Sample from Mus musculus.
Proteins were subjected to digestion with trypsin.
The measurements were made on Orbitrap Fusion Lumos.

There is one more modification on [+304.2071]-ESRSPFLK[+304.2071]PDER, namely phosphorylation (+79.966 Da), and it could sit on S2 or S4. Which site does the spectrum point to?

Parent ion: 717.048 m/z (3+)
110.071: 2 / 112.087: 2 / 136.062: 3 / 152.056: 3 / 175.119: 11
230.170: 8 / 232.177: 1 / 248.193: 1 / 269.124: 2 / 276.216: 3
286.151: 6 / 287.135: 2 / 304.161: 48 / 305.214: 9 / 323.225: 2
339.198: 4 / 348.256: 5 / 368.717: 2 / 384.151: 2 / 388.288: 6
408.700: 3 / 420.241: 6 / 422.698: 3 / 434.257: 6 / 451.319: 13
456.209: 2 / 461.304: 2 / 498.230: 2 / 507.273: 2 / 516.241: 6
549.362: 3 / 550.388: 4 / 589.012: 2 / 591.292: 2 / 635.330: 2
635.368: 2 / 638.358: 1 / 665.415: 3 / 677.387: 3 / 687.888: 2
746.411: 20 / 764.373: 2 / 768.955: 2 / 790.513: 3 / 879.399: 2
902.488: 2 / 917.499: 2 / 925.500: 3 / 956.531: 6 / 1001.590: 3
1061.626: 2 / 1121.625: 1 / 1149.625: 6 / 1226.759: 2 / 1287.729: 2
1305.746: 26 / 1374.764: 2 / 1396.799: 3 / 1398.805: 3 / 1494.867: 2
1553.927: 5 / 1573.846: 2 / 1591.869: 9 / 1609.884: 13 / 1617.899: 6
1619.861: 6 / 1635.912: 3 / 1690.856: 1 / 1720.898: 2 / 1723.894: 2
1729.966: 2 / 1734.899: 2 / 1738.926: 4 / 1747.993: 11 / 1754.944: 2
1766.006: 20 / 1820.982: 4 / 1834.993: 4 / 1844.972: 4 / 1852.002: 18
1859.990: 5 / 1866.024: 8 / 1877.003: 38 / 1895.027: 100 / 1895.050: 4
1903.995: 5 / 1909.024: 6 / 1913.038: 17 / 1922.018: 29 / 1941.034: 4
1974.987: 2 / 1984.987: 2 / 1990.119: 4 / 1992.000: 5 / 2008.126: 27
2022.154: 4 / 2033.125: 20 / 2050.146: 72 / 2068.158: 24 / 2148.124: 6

Fits S4, not S2: b3++ at 339.198 and b3 at 677.387. With the modification at S4, the peptide reads [+304.2071]-ESRS[+79.9663]PFLK[+304.2071]PDER.

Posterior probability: 99%
Peak labels: 175.119 is y1 | 304.161 is y2 | 516.241 is y4 | 1061.626 is y6 | 1305.746 is y8 | 434.257 is b1 | 677.387 is b3 | 339.198 is b3++ | 422.698 is b4++ | 286.151 is y2-H2O | 287.135 is y2-NH3 | 498.230 is y4-H2O | 1287.729 is y8-H2O | 1374.764 is y9-H3PO4 | 687.888 is y9-H3PO4++ | 1617.899 is y11-H3PO4 | 746.411 is b4-H3PO4 | 1747.993 is b10-H3PO4 | 790.513 is int PFLK[+304.2071] | 112.087 is imm(R-NH3) | 305.214 is whole tag